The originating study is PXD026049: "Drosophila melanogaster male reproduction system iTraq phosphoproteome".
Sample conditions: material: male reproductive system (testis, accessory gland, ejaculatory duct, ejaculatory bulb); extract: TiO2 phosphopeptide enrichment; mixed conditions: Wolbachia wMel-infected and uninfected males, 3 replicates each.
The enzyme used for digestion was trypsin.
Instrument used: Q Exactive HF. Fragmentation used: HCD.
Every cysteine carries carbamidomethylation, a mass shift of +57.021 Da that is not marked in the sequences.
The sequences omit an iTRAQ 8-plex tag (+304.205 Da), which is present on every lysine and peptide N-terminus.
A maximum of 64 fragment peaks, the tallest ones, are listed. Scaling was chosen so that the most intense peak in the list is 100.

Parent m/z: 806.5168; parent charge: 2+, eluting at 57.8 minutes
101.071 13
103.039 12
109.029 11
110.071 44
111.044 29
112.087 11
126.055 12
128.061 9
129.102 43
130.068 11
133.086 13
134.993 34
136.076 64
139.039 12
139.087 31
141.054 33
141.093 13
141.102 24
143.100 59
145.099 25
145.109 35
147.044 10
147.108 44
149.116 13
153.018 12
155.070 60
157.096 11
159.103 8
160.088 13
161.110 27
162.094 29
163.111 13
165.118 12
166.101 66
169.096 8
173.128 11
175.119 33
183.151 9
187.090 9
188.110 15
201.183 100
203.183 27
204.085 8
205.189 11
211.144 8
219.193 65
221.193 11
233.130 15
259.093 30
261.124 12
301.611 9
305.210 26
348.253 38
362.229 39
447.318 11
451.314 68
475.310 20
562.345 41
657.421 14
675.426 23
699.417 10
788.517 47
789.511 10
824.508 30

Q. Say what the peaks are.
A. 136.076 -> imm Y, 305.210 -> tag ion, 362.229 -> b1, 447.318 -> a2, 451.314 -> y1, 475.310 -> b2, 562.345 -> b3, 657.421 -> b4-H2O, 675.426 -> b4, 788.517 -> b5, 824.508 -> y4

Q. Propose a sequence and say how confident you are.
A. GLSILPYIK (99%)

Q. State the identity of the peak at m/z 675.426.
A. What appears at m/z 675.426 is b4, namely the first 4 residues (GLSI), charge 1+.

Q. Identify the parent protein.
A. Cytoplasmic aconitate hydratase (C7LA95), residues 503 to 511; number of other genes with the same peptide: 2.

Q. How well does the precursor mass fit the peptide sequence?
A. The calculated m/z equals 806.5183; accordingly, the error equals -1.9 ppm.